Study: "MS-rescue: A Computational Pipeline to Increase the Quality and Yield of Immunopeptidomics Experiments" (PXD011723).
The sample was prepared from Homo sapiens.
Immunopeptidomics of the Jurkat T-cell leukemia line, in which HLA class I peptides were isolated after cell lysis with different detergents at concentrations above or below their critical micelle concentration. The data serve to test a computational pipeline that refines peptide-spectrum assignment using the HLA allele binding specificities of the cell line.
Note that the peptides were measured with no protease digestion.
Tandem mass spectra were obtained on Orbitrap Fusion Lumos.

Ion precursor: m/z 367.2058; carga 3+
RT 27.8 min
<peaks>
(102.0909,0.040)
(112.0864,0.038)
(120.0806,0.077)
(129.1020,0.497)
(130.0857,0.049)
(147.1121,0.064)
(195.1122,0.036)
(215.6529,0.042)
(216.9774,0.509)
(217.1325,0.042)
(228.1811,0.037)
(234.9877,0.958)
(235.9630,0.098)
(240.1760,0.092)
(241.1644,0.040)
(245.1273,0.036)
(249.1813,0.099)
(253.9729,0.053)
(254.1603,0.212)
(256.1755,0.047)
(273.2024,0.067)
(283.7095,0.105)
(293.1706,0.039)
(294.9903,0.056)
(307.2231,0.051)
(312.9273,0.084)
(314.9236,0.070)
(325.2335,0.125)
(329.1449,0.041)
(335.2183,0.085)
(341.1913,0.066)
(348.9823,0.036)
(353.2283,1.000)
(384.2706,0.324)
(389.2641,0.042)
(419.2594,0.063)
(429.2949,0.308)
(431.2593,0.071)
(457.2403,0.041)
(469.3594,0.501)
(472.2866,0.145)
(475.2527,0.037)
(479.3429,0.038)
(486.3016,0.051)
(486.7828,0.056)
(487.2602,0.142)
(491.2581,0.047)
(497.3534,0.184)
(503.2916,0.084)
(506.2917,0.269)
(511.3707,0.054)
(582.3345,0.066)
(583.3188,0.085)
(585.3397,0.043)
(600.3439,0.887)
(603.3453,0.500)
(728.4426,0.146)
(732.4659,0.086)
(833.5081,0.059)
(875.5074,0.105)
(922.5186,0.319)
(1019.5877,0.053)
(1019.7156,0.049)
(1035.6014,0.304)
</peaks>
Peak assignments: immonium R-NH3 = 112.0864, b2 = 254.1603, a3 = 325.2335, b3-H2O = 335.2183, int. PSR = 341.1913, b3 = 353.2283, y4 = 503.2916, y5-H2O = 582.3345, y5-NH3 = 583.3188, y5 = 600.3439
Putative peptide: RPVM(ox)PSRQI
Assignment confidence: 99%
Not ruled out: none in contention
Formula: C46H82N16O13S | Share of listed intensity explained: 26% | Bond coverage: 4 of 8 | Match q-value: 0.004 | Source protein: FAS-associated factor 1 (FAF1, Q9UNN5) | Protein positions: 85-93 | Protein's organism: Homo sapiens | Observed mass: 1098.596 Da